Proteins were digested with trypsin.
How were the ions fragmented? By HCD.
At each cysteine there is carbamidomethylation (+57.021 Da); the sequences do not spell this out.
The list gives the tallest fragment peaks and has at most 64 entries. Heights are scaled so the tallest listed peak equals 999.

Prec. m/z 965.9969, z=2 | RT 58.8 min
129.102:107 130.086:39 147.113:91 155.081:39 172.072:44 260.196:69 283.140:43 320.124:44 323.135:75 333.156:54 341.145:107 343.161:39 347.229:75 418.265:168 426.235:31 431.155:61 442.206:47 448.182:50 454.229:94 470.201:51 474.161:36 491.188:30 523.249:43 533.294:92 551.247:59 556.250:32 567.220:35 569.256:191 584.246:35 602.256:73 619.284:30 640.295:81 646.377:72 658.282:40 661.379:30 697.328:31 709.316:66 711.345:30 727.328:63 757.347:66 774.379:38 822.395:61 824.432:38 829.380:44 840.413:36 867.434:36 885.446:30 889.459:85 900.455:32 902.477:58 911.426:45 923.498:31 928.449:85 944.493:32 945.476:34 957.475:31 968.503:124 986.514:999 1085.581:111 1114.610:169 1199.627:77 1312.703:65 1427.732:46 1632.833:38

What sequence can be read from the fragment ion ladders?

Precursor m/z 965.9969, charge 2+, neutral mass 1929.979 Da.

The y ions, taken from the C-terminus, build up from water plus a proton (19.018):
y1 147.113: +128.095 = K
y2 260.196: +113.083 = L/I
y3 347.229: +87.033 = S
y4 418.265: +71.036 = A
y5 533.294: +115.029 = D
y6 646.377: +113.083 = L/I
y 889.459: +243.082 = a gap that fits D + Q, or E + N, or G + W (order open)
y 986.514: +97.055 = P
y 1085.581: +99.067 = V
y 1199.627: +114.046 = N
y 1312.703: +113.076 = L/I
y 1427.732: +115.029 = D
Delta mass, final y ion to intact peptide (MH+): 503.25 = an open gap

For the b series, read from the N-terminus and start from a proton (1.007):
b 619.284: +618.277 = an open gap
b 945.476: +326.192 = an open gap

Putting the steps together: [503.25 Da]DLNVP[243.082 Da]LDASLK. This is not a full sequence. Each L may be isoleucine.

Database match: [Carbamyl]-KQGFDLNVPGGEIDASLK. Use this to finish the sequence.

Gap 503.25 -> [Carbamyl]-KQGF (503.249)
Gap 243.082 -> GGE (243.086)
Whole peptide: calculated 1929.980 Da, measured 1929.979.

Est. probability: 0.99
Peak labels:
ion	m/z
y10	986.514
internal PGGEID	569.256
y4	418.265
y10-18	968.503
y11	1085.581
internal PGGE	341.145
y1-18	129.102
internal PGGEI	454.229
y5	533.294
y1	147.113
y9	889.459
b8-17	928.449
y12	1199.627
y3	347.229
b5-17	602.256
y6	646.377
y2	260.196
y13	1312.703
internal QGF	333.156
internal QGFD	448.182
y14	1427.732
internal GFD	320.124
b7-17	829.380
b2-17	283.140
internal PG	155.081
y1-17	130.086
internal DLN	343.161
b8	945.476
parent-17^2+	957.475
b5	619.284